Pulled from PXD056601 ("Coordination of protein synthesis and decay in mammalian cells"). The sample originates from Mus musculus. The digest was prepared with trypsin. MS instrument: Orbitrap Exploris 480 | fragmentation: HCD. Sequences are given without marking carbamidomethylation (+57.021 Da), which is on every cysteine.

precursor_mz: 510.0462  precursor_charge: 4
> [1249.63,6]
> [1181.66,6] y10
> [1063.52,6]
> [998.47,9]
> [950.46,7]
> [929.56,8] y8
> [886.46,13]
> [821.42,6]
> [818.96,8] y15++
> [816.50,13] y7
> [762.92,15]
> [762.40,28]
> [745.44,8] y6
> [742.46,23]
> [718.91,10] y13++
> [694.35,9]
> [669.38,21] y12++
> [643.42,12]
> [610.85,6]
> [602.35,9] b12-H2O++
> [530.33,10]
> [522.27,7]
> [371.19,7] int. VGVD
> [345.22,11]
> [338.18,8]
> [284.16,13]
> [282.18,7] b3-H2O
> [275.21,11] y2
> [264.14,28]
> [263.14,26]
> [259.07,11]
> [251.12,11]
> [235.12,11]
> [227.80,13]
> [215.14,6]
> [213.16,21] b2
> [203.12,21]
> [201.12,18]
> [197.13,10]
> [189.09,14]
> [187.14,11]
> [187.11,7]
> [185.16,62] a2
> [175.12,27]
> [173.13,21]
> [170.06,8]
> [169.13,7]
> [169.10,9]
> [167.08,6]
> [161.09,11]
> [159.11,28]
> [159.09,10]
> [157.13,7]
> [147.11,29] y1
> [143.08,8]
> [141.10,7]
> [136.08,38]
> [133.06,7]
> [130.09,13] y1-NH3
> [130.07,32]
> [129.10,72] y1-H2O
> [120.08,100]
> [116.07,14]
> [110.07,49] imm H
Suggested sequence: VISTLSVGVDHLALDEIKK, probability 99%
Mods: none; Formula: C91H157N23O29; Protein's organism: Mus musculus; Measured neutral mass: 2036.156 Da; Stretches of unproven order: V1-I2, S3-T4, L5-S6, G8-V9, D10-H11, L14-I17